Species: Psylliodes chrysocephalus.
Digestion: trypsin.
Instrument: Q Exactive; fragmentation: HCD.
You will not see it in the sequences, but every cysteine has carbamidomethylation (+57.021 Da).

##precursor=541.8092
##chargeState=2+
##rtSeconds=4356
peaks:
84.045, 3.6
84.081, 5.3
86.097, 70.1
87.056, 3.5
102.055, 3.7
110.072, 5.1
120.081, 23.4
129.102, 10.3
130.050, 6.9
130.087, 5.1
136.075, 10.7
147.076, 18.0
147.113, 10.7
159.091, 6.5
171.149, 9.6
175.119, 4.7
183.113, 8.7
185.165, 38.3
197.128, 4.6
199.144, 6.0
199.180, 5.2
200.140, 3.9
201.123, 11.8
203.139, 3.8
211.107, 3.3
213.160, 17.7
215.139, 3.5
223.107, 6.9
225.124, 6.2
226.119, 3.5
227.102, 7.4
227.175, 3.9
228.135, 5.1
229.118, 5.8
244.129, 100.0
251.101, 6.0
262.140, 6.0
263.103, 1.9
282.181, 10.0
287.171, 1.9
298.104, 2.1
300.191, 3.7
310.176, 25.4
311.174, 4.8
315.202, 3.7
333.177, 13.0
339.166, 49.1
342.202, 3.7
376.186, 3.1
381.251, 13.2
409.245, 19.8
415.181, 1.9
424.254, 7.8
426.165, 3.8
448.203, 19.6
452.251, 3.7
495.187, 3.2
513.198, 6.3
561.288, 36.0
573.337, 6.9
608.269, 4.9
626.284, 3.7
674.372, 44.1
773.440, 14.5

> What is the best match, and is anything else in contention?
(pyro)-QVVVILDADK
Estimated probability: 0.99
Runners-up: none in contention

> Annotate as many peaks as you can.
y2-H2O = 244.129, immonium L/I = 86.097, y6 = 674.372, internal-VI-CO = 185.165, y5 = 561.288, b3 = 310.176, b4 = 409.245, y4 = 448.203, internal-VI = 213.160, y7 = 773.440, a4 = 381.251, y3 = 333.177, internal-LD-CO = 201.123, y1 = 147.113, y1-H2O = 129.102, a3 = 282.181, internal-VV-CO = 171.149, a2 = 183.113, internal-VV = 199.144, y2 = 262.140, internal-LD = 229.118, immonium K-NH3 = 84.081, internal-IL-CO = 199.180, y1-NH3 = 130.087, internal-IL = 227.175, internal-ILD = 342.202, a1 = 84.045, b2 = 211.107, internal-LDAD = 415.181

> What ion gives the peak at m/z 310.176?
At m/z 310.176: b3, corresponding to the first 3 residues (QVV), charge 1+.